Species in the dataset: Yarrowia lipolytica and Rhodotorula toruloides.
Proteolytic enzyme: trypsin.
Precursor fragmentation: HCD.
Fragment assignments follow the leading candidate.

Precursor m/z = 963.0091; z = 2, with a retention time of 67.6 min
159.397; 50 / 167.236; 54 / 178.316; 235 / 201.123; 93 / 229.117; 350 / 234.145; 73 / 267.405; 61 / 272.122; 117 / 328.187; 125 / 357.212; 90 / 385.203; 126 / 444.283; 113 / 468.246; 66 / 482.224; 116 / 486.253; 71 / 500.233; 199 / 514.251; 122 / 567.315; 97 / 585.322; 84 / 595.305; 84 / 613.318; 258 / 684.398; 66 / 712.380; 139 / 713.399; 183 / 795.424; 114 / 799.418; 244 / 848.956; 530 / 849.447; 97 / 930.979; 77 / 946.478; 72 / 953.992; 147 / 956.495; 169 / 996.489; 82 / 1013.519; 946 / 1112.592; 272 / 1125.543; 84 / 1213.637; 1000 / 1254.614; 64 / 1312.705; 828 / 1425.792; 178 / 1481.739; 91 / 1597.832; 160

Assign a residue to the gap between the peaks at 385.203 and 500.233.
Difference 115.030, in line with aspartate (D) (residue mass 115.027).

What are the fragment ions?
234.145 → y2 +SK
444.283 → y4 +PL
956.495 → y7 +QC(+125.05)R
1013.519 → y8 +G
1112.592 → y9 +V
1213.637 → y10 +T
1312.705 → y11 +V
1425.792 → y12 +I
713.399 → y12²⁺
1597.832 → y14 +GD
799.418 → y14²⁺
848.956 → y15²⁺ +V
229.117 → b2 +VE
328.187 → b3 +V
385.203 → b4 +G
500.233 → b5 +D
613.318 → b6 +I
712.380 → b7 +V
1481.739 → b13
996.489 → y8-NH3
482.224 → b5-H2O
595.305 → b6-H2O
795.424 → b8-H2O
201.123 → a2
357.212 → a4
585.322 → a6
953.992 → precursor-H2O²⁺
272.122 → int. VGD

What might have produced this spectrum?
VEVGDIVTVGQC(+125.05)RPLSK
Estimated probability: 99%

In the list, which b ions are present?
b2, b3, b4, b5, b6, b7 and b13.